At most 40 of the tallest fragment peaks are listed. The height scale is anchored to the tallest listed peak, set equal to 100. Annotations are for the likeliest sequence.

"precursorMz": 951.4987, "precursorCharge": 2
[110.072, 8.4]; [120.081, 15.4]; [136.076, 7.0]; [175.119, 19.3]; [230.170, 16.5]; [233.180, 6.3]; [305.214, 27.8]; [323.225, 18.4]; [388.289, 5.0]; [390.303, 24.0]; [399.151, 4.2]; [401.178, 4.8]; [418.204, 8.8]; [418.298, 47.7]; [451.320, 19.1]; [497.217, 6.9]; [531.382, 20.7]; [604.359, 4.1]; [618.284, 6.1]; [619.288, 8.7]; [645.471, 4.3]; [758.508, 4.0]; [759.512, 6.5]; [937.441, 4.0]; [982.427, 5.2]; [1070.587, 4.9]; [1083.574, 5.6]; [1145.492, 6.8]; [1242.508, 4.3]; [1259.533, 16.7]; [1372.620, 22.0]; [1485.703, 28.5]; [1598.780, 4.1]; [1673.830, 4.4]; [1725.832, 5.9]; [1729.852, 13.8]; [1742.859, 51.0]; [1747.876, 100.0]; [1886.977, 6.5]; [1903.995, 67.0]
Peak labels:
* 175.119 = y1 +R
* 418.204 = y3 +NE
* 618.284 = y5 +AE
* 418.298 = b1 +(+304.21)-I
* 531.382 = b2 +I
* 758.508 = b4 +LN
* 401.178 = y3-NH3
* 390.303 = a1
* 120.081 = imm(F)
* 136.076 = imm(Y)
* 305.214 = whole tag
Best hit: (+304.21)-IILNYSFEAENER
Certainty: 99%
Monoisotopic mass: 1900.9855 Da
Error: -1.4 ppm
Matched intensity: 29%
Backbone bonds with an ion: 6 of 12
Taxon: Python bivittatus
Measured neutral mass: 1900.983 Da
Order taken from the database: L3-N4, Y5-E8, A9-E10, N11-E12

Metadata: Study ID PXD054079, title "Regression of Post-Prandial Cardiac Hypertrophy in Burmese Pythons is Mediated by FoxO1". Organism of origin: Python bivittatus. Sample details: material: heart ventricle tissue; mixed: pooled feeding timepoints (TMT multiplex). Digestion was done with trypsin. Instrument | Q Exactive HF-X. The software merged each recognised isotope cluster into one peak at charge 1.